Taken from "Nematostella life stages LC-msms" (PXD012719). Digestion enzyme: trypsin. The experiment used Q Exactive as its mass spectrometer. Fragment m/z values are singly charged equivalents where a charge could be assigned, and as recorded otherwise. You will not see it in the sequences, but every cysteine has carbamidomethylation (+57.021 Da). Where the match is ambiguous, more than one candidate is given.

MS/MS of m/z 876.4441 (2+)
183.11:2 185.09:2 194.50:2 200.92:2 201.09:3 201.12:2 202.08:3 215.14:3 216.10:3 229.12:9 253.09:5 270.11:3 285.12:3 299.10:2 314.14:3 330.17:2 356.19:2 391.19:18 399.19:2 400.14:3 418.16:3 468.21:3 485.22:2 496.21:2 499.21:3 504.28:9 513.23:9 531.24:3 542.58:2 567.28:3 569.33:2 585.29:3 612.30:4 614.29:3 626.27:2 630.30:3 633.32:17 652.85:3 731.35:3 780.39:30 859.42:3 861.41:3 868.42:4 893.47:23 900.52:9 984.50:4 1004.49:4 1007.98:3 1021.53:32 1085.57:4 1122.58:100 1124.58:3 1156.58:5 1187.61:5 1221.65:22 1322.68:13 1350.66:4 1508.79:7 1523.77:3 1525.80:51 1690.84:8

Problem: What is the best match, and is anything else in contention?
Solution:
  LDSNTVTQLFELSER: 0.99

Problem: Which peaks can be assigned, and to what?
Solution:
y3	391.19
y4	504.28
y5	633.32
y6	780.39
y7	893.47
y8	1021.53
y9	1122.58
y10	1221.65
y11	1322.68
y13	1523.77
b2	229.12
b5	531.24
b6	630.30
b7	731.35
b8	859.42
y8-NH3	1004.49
y11-H2O²⁺	652.85
b5-H2O	513.23
b6-H2O	612.30
a2	201.12
internal SN	202.08
internal NT	216.10
internal ELS	330.17
internal DSNT	418.16

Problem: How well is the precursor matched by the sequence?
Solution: Taking 876.4441 as the calculated m/z, the error equals -0.1 ppm.